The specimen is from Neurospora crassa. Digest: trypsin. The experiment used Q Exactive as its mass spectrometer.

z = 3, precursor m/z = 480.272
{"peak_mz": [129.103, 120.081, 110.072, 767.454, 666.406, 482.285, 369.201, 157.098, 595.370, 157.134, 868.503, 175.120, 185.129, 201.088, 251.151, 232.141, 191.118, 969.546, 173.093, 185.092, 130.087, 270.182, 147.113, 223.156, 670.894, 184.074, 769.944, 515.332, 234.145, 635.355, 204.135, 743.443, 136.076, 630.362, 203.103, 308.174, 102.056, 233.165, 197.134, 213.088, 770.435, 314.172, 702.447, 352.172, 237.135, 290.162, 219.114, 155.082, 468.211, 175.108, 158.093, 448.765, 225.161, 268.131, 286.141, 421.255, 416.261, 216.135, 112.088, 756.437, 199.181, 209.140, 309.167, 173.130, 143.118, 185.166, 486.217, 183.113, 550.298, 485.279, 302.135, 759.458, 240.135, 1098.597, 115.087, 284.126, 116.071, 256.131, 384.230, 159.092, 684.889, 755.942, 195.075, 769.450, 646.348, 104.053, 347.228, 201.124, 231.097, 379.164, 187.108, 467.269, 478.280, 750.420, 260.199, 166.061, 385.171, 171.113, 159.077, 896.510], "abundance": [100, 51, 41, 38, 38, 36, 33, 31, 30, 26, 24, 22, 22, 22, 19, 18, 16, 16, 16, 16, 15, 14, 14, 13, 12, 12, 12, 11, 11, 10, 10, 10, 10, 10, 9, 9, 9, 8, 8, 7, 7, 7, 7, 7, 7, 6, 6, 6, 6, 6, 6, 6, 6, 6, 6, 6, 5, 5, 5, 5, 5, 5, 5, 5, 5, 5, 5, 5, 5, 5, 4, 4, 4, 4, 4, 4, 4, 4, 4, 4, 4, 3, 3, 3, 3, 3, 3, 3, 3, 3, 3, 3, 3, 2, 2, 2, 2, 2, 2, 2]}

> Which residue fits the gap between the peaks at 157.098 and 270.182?
Measured gap 113.084 versus residue mass 113.084: a match to leucine or isoleucine (L/I).

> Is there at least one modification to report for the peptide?
No.

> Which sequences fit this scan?
GVLAETTTALLHGR (very strong, 99%)

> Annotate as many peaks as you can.
102.056 = immonium E | 110.072 = immonium H | 112.088 = immonium R-NH3 | 129.103 = a2 | 155.082 = TA-H2O internal | 157.098 = b2 | 157.134 = LA-CO internal | 158.093 = y1-NH3 | 173.093 = TA internal | 175.108 = TT-CO internal | 175.120 = y1 | 185.092 = TT-H2O internal | 185.129 = LA internal | 201.088 = AE internal | 203.103 = TT internal | 213.088 = ET-H2O internal | 223.156 = LH-CO internal | 231.097 = ET internal | 232.141 = y2 | 251.151 = LH internal | 270.182 = b3 | 284.126 = AET-H2O internal | 302.135 = AET internal | 308.174 = LHG internal | 314.172 = LAE internal | 352.172 = y3-NH3 | 369.201 = y3 | 384.230 = y7^2 | 421.255 = LLHG internal | 482.285 = y4 | 485.279 = y9^2 | 595.370 = y5 | 666.406 = y6 | 767.454 = y7 | 868.503 = y8 | 969.546 = y9 | 1098.597 = y10

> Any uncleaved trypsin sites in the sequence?
No.

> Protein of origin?
SCD domain-containing protein (NCU01247, Q7RVT5), residues 756 to 769.

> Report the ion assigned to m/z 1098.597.
m/z 1098.597 = y10; the last 10 residues (ETTTALLHGR), charge 1+.